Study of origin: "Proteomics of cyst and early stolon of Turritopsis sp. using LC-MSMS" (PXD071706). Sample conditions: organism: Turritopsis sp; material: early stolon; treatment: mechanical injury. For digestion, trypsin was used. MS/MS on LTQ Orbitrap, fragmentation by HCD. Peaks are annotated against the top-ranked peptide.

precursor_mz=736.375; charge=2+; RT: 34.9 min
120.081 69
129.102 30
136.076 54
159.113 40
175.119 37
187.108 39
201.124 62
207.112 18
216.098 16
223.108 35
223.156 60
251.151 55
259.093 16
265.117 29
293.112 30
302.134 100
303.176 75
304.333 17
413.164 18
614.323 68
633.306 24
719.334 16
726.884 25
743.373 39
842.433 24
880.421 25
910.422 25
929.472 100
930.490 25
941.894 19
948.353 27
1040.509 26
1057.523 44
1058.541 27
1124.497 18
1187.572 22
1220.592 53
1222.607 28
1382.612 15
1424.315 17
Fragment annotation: y1 at 175.119; y2 at 303.176; y5 at 614.323; y6 at 743.373; y7 at 842.433; y8 at 929.472; y9 at 1057.523; b2 at 187.108; b3 at 302.134; y9-NH3 at 1040.509; a2 at 159.113; int(QS) at 216.098
Candidate sequences:
1. SVDIQSVEPVDQR (confident, 99%)
Modified residues: none
Calculated mass: 1470.7314 Da
Intensity explained: 41%
Backbone bonds with an ion: 9 of 12
Precursor neutral mass: 1470.735 Da